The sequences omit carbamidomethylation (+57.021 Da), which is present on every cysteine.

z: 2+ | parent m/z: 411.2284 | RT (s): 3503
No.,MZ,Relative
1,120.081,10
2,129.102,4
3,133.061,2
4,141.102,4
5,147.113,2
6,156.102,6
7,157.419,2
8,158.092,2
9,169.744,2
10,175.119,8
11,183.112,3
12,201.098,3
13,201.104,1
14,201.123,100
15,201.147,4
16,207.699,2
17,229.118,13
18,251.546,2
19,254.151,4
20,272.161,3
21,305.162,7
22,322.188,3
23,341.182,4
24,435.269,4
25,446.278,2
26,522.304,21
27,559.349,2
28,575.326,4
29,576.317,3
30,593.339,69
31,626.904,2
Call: DIASLFR
Est. probability: 0.98
Modified residues: none; Elemental formula: C37H60N10O11; Matched intensity: 83%; Cleavages seen: 5 of 6; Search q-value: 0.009; Precursor neutral mass: 820.442 Da; Order not fixed by the main ion series: D1-I2
Interpreted peaks: 175.12 y1 | 322.19 y2 | 435.27 y3 | 522.30 y4 | 593.34 y5 | 229.12 b2 | 158.09 y1-17 | 305.16 y2-17 | 575.33 y5-18 | 576.32 y5-17 | 201.12 a2 | 272.16 a3 | 120.08 imm. F

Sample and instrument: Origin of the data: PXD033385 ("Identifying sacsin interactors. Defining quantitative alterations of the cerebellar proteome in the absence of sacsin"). Species in the dataset: Homo sapiens and Mus musculus. Experimental condition: strain: C57BL/6; material: cerebellum; genotype: wild type; extract: whole tissue lysate (8 M urea); method: Orbitrap Exploris 480. Digested with trypsin. Method used for fragmentation: HCD.